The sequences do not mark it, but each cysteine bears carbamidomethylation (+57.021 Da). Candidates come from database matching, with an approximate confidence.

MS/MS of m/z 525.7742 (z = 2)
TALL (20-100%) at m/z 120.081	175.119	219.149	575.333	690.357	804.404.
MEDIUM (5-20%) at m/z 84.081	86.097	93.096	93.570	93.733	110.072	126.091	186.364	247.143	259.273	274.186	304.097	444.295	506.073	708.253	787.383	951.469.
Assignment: VFNDMK(+42.01)VR (prob. 99%)
PTMs: acetylation on K6 | Formula: C46H75N13O13S | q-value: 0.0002 | Measured neutral mass: 1049.534 Da
Fragment ions: 175.119 [y1] | 274.186 [y2] | 444.295 [y3] | 575.333 [y4] | 690.357 [y5] | 804.404 [y6] | 951.469 [y7] | 247.143 [b2] | 787.383 [y6-NH3] | 219.149 [a2] | 120.081 [Imm-F] | 126.091 [Imm-K(ac)-NH3]

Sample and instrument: The sample was sourced from Mus musculus. Protease: trypsin. Instrument used: Q Exactive HF.